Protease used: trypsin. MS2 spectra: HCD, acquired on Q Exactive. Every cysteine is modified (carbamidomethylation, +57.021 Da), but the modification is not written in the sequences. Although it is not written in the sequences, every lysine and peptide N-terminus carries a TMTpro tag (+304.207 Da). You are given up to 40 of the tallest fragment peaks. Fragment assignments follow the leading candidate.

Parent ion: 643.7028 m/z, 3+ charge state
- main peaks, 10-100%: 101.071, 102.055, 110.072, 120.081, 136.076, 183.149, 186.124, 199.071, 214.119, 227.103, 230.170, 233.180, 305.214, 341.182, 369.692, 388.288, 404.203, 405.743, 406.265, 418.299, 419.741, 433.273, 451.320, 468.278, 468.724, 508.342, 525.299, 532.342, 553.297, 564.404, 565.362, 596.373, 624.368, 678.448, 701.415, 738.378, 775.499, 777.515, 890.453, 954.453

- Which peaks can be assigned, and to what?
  {"y1+ +K": 451.320, "y2+ +L": 564.404, "y4+ +NV": 777.515, "y8++": 596.373, "b1+ +T": 406.265, "b2+ +M[+15.9949]": 553.297, "b4+ +QG": 738.378, "b6+ +SE": 954.453, "b6-CH4SO+": 890.453, "a2+": 525.299, "imm Q": 101.071, "imm E": 102.055, "whole tag": 305.214}

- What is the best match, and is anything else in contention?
  TM[+15.9949]QGSEVVNVLK
Estimated confidence: firm, 99%

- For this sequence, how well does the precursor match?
  -1.7 ppm, based on a calculated m/z of 643.7039.

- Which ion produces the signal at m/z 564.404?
  It is y2+ at m/z 564.404: the last 2 residues (LK), charge 1+.